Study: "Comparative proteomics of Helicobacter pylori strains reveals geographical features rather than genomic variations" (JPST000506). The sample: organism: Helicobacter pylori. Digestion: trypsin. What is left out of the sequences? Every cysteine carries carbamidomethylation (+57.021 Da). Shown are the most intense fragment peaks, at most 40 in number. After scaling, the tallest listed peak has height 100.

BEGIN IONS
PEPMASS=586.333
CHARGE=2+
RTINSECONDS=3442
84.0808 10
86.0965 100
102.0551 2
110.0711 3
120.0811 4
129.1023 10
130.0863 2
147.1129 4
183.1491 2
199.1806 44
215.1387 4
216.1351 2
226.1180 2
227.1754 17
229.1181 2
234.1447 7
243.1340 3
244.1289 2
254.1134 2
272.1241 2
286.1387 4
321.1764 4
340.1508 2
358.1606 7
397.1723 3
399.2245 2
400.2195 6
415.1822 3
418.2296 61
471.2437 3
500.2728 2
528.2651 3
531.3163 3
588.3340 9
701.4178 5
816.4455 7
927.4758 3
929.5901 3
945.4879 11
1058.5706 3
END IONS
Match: ILEDLGIPSSK
Est. probability: 99%
Modifications: none
Molecular formula: C52H90N12O18
Intensity explained: 94%
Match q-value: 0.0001
Residues whose order the peaks leave open: none
Peak assignments: {"84.08": "Imm-K-NH3", "86.10": "Imm-L/I", "102.06": "Imm-E", "129.10": "y1-H2O", "130.09": "y1-NH3", "147.11": "y1", "199.18": "a2", "215.14": "int(LE-CO)", "216.14": "y2-H2O", "227.18": "b2", "229.12": "int(DL)", "234.14": "y2", "243.13": "int(LE)", "254.11": "int(PSS-H2O)", "272.12": "int(PSS)", "286.14": "int(DLG)", "321.18": "y3", "340.15": "int(LED-H2O)", "358.16": "int(LED)", "399.22": "int(DLGI)", "400.22": "y4-H2O", "415.18": "int(EDLG)", "418.23": "y4", "471.24": "b4", "531.32": "y5", "588.33": "y6", "701.42": "y7", "816.45": "y8", "927.48": "y9-H2O", "945.49": "y9", "1058.57": "y10"}